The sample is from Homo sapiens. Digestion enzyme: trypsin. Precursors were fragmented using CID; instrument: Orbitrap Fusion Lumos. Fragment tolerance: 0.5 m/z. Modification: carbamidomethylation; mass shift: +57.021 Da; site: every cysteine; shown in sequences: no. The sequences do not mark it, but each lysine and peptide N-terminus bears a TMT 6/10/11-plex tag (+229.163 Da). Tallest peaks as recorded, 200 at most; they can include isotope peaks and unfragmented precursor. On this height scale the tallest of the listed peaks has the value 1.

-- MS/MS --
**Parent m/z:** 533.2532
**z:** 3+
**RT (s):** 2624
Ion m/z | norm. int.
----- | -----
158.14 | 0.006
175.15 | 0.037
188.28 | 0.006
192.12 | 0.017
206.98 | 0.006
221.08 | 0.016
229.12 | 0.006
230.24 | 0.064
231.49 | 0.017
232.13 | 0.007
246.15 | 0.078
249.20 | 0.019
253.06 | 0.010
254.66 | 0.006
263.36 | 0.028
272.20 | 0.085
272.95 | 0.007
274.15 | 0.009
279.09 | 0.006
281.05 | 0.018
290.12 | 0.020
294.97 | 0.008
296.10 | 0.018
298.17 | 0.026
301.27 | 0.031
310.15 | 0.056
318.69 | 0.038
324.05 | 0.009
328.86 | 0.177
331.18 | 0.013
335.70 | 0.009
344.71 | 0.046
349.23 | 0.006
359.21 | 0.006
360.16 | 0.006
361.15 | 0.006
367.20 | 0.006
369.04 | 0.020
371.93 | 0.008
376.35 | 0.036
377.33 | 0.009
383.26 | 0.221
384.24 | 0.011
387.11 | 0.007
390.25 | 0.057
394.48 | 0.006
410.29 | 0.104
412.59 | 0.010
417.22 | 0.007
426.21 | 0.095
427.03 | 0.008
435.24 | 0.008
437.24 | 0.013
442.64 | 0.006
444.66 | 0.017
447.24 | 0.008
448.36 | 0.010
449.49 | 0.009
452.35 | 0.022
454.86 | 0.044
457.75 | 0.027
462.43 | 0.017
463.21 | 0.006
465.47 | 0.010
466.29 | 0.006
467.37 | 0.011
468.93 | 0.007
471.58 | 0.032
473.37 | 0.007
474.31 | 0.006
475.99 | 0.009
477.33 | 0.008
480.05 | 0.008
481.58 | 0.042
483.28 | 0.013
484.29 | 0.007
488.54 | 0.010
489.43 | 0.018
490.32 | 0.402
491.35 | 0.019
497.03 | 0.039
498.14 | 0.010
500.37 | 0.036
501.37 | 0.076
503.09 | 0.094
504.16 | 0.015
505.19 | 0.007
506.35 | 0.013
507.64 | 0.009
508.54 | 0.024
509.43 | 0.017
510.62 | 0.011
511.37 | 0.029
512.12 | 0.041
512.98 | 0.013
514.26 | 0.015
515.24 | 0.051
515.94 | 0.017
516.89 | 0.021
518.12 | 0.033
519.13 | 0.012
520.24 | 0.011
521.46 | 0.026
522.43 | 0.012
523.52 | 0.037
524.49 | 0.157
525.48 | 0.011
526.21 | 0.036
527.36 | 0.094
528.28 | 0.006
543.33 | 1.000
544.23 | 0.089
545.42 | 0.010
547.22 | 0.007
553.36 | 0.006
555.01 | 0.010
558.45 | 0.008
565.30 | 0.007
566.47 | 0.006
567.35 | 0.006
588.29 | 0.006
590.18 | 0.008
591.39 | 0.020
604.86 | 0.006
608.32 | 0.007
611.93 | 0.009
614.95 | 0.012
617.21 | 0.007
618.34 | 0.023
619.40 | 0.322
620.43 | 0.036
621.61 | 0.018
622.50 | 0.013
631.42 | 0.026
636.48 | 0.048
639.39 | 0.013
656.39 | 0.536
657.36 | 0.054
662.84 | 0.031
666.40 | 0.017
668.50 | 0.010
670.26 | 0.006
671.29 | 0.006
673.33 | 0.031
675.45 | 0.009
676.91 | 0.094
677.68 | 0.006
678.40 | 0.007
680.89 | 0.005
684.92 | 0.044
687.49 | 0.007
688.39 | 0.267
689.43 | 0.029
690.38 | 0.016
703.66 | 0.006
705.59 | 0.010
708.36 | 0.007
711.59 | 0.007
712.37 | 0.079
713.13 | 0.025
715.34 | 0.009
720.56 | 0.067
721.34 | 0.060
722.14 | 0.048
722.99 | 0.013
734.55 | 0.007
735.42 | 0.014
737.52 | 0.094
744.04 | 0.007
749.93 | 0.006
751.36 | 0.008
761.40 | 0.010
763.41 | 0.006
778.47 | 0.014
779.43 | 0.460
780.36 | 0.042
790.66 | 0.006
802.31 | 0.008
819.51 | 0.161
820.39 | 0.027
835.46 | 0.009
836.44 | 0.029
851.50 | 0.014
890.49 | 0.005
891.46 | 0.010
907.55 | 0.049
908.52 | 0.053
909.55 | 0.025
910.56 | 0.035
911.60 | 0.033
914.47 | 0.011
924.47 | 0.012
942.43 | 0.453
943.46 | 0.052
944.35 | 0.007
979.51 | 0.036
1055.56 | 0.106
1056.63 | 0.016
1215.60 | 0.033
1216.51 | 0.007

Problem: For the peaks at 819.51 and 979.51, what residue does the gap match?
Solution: Observed difference: 160.00. Matching residue: cysteine (C) with carbamidomethylation. Residue mass: 160.03.

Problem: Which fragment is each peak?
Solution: y1 at 175.15, y2 at 246.15, y4++ at 272.20, y5++ at 328.86, y3 at 383.26, y3 isotope at 384.24, y6++ at 410.29, b2 or y7++ at 490.32, prec-H2O+++ at 527.36, y4 at 543.33, y4 isotope at 544.23, b3 at 619.40, b3 isotope at 620.43, y9++ at 636.48, y5 at 656.39, y5 isotope at 657.36, b8++ at 676.91, b9++ at 712.37, b4 at 779.43, b4 isotope at 780.36, y6 at 819.51, y6 isotope at 820.39, b5 at 942.43, b5 isotope at 943.46, y7 at 979.51, b6 at 1055.56, b6 isotope at 1056.63, b7 at 1215.60, b7 isotope at 1216.51

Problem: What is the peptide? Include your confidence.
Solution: PYECYICHAR
Assignment confidence: 99%

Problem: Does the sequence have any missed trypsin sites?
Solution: None were missed.